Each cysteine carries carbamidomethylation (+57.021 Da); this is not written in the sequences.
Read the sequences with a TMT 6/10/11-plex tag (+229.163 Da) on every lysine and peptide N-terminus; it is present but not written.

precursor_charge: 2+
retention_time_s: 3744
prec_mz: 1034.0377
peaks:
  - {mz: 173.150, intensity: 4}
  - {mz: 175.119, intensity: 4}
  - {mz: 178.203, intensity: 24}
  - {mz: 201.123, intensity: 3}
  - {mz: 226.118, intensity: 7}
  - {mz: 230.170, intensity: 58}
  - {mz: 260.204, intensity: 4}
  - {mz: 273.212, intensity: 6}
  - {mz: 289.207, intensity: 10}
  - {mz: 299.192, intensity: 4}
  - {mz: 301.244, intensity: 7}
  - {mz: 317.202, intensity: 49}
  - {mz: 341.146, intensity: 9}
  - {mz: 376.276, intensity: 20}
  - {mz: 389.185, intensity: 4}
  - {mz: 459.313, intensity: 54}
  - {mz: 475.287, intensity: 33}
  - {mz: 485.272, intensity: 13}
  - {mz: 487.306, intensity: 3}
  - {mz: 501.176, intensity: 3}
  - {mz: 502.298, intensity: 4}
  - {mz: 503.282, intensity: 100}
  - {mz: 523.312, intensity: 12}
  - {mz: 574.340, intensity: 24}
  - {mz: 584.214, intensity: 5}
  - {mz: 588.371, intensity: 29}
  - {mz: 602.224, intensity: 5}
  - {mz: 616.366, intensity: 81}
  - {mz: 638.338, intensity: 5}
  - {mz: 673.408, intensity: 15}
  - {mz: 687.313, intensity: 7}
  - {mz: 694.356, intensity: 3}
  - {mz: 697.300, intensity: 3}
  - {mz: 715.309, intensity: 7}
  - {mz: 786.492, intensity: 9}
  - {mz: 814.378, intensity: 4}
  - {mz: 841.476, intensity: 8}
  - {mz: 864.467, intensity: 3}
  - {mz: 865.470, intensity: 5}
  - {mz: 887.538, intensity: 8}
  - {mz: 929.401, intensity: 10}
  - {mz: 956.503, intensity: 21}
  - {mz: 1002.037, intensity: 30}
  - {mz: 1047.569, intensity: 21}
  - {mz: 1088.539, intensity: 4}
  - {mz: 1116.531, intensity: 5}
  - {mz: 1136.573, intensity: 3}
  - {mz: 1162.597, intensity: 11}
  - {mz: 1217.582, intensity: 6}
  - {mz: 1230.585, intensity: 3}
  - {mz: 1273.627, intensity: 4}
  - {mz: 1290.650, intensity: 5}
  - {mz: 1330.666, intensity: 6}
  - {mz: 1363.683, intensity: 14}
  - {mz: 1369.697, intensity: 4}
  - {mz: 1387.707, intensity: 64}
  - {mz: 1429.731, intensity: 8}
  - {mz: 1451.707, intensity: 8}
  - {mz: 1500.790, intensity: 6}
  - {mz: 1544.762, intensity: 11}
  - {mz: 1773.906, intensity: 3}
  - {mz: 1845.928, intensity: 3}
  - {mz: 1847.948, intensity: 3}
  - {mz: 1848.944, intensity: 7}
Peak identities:
376.276  y1
523.312  y2
638.338  y3
1451.707  y10
317.202  b1
503.282  b2
616.366  b3
841.476  b5
956.503  b6
1116.531  b7
1217.582  b8
1330.666  b9
1429.731  b10
1544.762  b11
459.313  y2-CH4SO
574.340  y3-CH4SO
673.408  y4-CH4SO
786.492  y5-CH4SO
887.538  y6-CH4SO
1047.569  y7-CH4SO
1162.597  y8-CH4SO
1290.650  y9-CH4SO
1387.707  y10-CH4SO
1500.790  y11-CH4SO
485.272  b2-H2O
289.207  a1
475.287  a2
588.371  a3
1088.539  a7
1002.037  prec-CH4SO++
226.118  int. PQ
341.146  int. PQD
501.176  int. PQDC
602.224  int. PQDCT
715.309  int. PQDCTL
230.170  intact tag
Proposed peptide: SWLPQDCTLVDM[+15.9949]K
ID confidence: 99%
Error: +1.3 ppm | Share of listed intensity explained: 83% | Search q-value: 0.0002 | Protein match: Bifunctional phosphoribosylaminoimidazole carboxylase/phosphoribosylaminoimidazole succinocarboxamide synthetase (Paics, Q9DCL9) | Position in protein: 179-191 | Species: Mus musculus | Observed mass: 2066.061 Da

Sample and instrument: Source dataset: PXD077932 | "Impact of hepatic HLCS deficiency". Organism: Mus musculus. Recorded for this sample: run type: fraction series; material: liver; genotype: Hlcs floxed; time: 24 h fasted; tmt mix: eGFP-injected control and iCre-injected Hlcs liver knockout; fraction: 6. Protease used: trypsin. Precursors were fragmented using HCD; instrument: Orbitrap Fusion Lumos.